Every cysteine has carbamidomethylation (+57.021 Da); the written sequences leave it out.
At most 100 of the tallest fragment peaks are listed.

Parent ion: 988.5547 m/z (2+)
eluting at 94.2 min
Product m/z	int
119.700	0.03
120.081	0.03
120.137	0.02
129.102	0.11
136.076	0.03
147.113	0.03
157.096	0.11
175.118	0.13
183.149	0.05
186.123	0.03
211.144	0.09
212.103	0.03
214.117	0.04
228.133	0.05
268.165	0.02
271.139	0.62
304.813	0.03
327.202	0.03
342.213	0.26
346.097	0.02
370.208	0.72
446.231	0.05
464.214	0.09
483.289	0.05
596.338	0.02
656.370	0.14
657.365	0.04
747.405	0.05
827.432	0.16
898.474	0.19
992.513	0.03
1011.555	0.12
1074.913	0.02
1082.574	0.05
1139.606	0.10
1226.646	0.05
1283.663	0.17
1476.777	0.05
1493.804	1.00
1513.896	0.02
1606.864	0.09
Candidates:
1) [+43.0058]-INVLPLGSGAIAGNPLGVDR | 99%
Elemental formula: C86H146N26O27
Monoisotopic mass: 1975.0851 Da
Precursor mass error: +4.9 ppm
Intensity explained: 88%
Bond coverage: 13 of 19
Protein match: Argininosuccinate lyase (ASL, P04424)
Location: 194-213
Residues the ladder does not order: P5-L6, G9-A10, G13-N14, P15-L16, G17-D19
Peaks accounted for:
  129.102 a1
  157.096 b1
  175.118 y1
  183.149 internal-LP-CO
  186.123 internal-NV-CO
  211.144 internal-LP
  212.103 internal-NP
  214.117 internal-NV
  268.165 internal-PLG
  271.139 b2
  327.202 internal-NVL
  342.213 a3
  370.208 b3
  446.231 y4
  483.289 b4
  656.370 y6
  747.405 y16 2+
  827.432 y8
  898.474 y9
  1011.555 y10
  1139.606 y12
  1226.646 y13
  1283.663 y14
  1476.777 y16-NH3
  1493.804 y16

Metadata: This one is from Homo sapiens. Proteolysis: trypsin. These are HCD spectra.